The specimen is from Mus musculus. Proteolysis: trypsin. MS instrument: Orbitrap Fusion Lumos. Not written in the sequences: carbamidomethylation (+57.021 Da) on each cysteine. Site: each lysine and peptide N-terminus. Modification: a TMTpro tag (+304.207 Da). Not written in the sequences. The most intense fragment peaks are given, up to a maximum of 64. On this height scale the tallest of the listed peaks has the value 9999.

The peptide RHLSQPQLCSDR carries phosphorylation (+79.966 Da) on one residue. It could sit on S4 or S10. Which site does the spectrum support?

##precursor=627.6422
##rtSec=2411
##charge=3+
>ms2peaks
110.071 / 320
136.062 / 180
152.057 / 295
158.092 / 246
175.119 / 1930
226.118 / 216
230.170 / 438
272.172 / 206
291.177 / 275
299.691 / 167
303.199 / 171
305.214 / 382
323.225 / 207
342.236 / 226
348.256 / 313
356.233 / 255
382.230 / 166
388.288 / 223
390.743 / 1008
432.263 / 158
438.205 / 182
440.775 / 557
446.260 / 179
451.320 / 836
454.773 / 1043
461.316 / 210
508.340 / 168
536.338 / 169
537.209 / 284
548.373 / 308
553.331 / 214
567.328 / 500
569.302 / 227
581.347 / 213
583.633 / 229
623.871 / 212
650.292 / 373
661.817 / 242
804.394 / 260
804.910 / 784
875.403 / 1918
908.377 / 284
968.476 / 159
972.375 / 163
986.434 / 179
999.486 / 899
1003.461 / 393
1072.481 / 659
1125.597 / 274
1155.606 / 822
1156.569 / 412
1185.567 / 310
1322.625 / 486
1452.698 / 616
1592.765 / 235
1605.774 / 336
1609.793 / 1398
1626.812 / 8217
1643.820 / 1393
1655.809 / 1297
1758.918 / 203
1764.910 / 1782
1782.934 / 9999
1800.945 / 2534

For y5 at 650.292, y7 at 875.403 and y8 at 1003.461, S4 gives a match and placement on S10 gives none. Position of the modification: S4. Written out: RHLS(ph)QPQLCSDR.

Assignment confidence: 0.99
Fragment assignments:
ion	m/z
imm(H)	110.071
y1-17	158.092
y1	175.119
b2-17^2	291.177
b2^2	299.691
cleaved tag	305.214
b3^2	356.233
b4-98^2	390.743
y7^2	438.205
b5-98^2	454.773
b1	461.316
y4	537.209
b7-98^2	567.328
b2-17	581.347
b8-98^2	623.871
y5	650.292
y11-98^2	661.817
b11-98^2	804.910
y7	875.403
y8-17	986.434
y8	1003.461
y9-98	1072.481
y10-98	1185.567
y11-98	1322.625